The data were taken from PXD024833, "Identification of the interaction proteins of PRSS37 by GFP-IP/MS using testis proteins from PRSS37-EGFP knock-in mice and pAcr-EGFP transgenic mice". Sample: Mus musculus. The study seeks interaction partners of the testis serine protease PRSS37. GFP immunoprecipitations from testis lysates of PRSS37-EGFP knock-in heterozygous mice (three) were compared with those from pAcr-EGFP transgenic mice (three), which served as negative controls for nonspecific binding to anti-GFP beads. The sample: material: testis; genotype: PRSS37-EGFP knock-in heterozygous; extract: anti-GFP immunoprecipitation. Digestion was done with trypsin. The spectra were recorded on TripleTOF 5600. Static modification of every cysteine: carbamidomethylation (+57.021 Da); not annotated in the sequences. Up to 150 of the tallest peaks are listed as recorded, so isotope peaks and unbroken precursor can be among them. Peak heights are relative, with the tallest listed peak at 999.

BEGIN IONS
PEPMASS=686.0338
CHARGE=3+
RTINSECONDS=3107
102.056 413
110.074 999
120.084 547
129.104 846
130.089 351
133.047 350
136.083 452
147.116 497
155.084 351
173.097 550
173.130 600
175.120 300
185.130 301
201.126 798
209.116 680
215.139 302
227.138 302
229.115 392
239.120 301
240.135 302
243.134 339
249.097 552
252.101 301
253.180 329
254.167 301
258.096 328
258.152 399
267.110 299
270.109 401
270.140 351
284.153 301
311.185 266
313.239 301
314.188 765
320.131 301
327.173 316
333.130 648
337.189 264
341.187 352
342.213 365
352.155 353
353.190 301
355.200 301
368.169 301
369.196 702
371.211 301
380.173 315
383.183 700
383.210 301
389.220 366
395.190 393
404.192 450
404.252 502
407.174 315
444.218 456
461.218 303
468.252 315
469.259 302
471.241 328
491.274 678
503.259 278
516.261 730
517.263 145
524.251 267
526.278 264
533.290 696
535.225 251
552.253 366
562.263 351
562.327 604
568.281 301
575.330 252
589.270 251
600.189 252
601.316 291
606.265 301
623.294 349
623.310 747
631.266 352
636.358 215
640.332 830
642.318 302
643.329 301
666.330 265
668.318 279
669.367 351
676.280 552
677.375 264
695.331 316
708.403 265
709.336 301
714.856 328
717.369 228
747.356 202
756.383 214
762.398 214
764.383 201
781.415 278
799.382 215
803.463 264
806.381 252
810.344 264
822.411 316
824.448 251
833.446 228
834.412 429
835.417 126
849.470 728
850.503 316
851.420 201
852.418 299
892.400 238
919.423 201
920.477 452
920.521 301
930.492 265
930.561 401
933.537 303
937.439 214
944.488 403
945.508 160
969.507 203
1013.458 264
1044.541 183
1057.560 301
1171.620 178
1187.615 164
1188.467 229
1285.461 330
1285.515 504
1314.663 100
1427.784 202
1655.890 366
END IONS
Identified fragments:
mz,ion
110.074,immonium H
129.104,y1-H2O
849.470,y9
491.274,y5
562.327,y6
404.252,y4
147.116,y1
102.056,a1
270.109,b3-H2O
1655.890,y16
130.089,y1-NH3
920.521,y10
1057.560,y11
1427.784,y14
Proposed peptides:
- EASLLDIKEHASSLASSGLK (confidence 0.90)
Formula: C88H150N24O32 | Calculated monoisotopic mass: 2055.0848 Da | Error: -2.5 ppm | Explained intensity: 15% | Bonds covered: 9 of 19 | Protein match: ELKS/Rab6-interacting/CAST family member 1 (Erc1, Q99MI1) | Species: Mus musculus | Neutral mass: 2055.080 Da | Stretches of unproven order: E1-L4, L5-D6, I7-E9, S12-L14, S17-L19